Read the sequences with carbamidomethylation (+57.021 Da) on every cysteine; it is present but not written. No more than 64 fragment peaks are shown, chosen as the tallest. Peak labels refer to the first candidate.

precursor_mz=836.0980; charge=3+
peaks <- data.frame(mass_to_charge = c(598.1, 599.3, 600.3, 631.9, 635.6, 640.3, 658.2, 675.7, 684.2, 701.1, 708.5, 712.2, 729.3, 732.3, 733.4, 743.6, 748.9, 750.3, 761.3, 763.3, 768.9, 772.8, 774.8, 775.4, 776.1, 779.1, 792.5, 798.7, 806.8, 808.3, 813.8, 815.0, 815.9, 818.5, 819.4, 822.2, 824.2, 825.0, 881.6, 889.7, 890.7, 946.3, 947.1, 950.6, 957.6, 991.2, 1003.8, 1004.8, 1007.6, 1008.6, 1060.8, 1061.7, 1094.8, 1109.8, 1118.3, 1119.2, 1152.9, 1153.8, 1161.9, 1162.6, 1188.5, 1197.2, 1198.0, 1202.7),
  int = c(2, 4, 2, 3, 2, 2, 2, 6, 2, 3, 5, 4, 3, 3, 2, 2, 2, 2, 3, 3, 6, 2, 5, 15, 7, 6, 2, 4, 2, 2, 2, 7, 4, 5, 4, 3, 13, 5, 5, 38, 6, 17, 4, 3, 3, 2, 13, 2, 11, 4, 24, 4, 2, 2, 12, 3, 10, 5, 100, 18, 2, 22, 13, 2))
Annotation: 708.5 y6, 950.6 y8 +LE, 1007.6 y9 +G, 775.4 y14++, 889.7 y16++ +LD, 946.3 y17++ +I, 1003.8 y18++ +D, 1060.8 y19++ +N, 1118.3 y20++ +D, 1161.9 y21++ +S, 1197.2 y22++ +A, 729.3 b7, 1152.9 y21-H2O++ or y21-NH3++, 1008.6 y9 13C
Candidates:
1) IASDNDILDSISRVGLENFNSVK, 99%
Mass error: +0.4 ppm; Intensity explained: 58%; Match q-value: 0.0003; Protein match: Uncharacterized ABC transporter ATP-binding protein YybJ (yybJ, P37494); Precursor neutral mass: 2505.272 Da; Residues whose order the peaks leave open: L8-D9, S10-V14, L16-E17, N18-K23

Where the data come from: Biological source: Bacillus subtilis subsp. subtilis str. 168. Sample conditions: strain: 168 trp+; material: cells; extract: Lys-C digest; method: LTQ Orbitrap Elite, CID. MS/MS fragmentation: CID. Expect fragment mass errors of up to 0.5 m/z.